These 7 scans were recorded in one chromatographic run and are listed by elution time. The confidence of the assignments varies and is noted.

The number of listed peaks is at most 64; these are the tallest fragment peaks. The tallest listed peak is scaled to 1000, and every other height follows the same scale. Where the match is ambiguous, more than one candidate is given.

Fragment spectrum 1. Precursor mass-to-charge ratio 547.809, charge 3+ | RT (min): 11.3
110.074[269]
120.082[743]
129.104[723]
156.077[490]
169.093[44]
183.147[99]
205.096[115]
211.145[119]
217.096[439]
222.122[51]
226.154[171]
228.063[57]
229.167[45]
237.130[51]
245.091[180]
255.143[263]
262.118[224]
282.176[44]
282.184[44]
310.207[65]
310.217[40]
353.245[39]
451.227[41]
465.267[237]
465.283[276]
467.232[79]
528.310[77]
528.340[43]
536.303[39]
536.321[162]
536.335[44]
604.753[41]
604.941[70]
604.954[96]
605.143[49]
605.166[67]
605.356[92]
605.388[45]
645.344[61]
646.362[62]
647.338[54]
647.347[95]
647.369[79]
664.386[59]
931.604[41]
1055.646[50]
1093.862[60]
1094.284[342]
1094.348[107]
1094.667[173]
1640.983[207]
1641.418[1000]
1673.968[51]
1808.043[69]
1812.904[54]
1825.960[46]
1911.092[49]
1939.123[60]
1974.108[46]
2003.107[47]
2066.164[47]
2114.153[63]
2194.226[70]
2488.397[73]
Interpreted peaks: -
Ranking: no confident match

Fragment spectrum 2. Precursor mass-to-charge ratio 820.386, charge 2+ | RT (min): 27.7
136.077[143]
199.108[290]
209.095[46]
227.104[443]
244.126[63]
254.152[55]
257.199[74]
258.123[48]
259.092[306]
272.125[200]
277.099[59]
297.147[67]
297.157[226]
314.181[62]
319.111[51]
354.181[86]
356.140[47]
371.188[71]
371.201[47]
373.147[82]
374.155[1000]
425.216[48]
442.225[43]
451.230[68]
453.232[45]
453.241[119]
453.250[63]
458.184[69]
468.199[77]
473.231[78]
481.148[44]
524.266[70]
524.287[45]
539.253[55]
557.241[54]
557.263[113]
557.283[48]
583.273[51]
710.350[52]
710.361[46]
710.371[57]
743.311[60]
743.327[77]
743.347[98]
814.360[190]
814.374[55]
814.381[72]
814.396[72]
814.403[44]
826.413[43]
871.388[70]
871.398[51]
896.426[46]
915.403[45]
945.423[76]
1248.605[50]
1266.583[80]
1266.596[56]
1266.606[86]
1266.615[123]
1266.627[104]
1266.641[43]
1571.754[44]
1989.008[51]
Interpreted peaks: -
Ranking: unassigned

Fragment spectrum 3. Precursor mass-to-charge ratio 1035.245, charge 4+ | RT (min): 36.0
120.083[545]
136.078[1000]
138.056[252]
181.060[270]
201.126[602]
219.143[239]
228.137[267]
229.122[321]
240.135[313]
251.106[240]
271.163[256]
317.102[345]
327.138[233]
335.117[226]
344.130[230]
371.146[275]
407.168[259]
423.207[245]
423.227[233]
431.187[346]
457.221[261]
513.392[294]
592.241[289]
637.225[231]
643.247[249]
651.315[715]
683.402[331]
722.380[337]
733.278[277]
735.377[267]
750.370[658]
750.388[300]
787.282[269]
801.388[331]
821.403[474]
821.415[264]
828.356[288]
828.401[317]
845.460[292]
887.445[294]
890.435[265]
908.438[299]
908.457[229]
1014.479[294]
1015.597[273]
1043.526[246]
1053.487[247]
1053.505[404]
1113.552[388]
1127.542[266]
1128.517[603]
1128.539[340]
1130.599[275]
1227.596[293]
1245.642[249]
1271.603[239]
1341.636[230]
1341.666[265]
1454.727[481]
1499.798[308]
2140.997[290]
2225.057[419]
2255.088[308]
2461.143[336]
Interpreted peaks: -
Ranking: unassigned

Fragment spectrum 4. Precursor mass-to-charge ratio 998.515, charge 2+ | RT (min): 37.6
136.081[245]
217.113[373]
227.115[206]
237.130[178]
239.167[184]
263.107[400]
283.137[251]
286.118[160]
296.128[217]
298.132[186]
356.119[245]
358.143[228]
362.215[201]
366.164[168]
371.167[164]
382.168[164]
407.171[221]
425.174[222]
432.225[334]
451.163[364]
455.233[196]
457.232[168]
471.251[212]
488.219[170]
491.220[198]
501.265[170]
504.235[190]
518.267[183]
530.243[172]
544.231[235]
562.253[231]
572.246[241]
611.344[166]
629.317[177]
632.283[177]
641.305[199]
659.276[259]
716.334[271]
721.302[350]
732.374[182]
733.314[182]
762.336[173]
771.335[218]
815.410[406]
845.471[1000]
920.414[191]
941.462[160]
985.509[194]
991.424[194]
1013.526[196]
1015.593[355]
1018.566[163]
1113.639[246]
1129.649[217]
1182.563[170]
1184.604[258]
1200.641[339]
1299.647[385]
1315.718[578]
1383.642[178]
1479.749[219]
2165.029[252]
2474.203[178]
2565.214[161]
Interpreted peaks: -
Ranking: no reliable match

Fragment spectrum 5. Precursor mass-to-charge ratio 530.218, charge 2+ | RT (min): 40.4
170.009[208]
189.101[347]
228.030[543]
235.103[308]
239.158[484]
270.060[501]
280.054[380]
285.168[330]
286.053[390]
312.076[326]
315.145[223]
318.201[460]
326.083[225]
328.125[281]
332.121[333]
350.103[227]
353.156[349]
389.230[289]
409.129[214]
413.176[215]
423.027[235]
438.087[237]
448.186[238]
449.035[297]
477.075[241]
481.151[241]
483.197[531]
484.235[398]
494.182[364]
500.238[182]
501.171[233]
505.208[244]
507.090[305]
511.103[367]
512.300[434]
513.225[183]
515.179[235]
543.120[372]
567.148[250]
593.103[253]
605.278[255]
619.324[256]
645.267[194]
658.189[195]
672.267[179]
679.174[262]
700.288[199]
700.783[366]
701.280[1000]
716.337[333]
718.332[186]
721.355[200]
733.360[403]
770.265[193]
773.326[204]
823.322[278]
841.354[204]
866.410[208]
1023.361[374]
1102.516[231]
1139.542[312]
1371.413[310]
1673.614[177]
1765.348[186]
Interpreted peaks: -
Ranking: no confident match

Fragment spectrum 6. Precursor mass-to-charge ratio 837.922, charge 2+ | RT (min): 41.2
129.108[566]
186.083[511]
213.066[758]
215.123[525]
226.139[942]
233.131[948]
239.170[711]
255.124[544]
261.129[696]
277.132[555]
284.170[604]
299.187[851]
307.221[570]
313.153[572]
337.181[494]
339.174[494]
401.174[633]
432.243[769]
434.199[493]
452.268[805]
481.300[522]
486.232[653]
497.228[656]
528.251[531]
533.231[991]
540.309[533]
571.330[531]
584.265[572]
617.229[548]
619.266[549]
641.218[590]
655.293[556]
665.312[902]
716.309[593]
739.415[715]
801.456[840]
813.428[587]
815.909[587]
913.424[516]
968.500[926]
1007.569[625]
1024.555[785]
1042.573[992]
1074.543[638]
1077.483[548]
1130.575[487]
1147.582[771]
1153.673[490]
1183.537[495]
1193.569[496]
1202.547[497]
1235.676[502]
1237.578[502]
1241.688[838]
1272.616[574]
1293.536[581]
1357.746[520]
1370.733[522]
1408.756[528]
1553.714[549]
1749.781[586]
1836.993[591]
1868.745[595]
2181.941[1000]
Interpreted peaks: -
Ranking: no peptide assigned

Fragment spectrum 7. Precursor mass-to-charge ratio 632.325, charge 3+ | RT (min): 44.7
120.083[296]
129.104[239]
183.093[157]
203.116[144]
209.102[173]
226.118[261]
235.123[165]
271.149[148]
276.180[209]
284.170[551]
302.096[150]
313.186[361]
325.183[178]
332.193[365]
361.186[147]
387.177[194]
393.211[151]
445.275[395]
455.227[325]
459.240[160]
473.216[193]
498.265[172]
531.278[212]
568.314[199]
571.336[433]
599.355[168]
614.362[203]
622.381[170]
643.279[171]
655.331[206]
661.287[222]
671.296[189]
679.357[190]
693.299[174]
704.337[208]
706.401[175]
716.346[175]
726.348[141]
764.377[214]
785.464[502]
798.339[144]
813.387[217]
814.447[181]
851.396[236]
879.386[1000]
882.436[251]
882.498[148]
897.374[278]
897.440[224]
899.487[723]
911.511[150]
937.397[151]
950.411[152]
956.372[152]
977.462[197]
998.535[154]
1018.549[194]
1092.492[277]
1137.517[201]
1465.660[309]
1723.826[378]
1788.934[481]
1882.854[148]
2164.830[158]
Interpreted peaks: -
Ranking: no peptide assigned

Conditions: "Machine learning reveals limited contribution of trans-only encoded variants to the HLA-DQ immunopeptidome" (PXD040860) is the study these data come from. The sample was obtained from Homo sapiens. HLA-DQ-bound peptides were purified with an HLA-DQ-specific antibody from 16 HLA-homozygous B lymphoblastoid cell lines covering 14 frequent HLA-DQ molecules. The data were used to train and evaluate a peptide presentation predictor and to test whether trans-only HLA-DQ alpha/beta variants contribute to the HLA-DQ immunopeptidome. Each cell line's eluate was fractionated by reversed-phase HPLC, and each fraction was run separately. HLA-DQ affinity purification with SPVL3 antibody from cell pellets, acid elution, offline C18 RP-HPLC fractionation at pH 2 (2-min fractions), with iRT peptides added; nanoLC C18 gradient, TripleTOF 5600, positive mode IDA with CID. Experimental condition: run type: fraction series; strain: IHW09090; material: HLA-homozygous B lymphoblastoid cells; medium: RPMI with 15% fetal bovine serum and sodium pyruvate; extract: HLA-DQ-bound peptides (SPVL3 antibody affinity eluate); fraction: RP-HPLC fraction 23. Protease digestion: not performed. Spectrometer: TripleTOF 5600.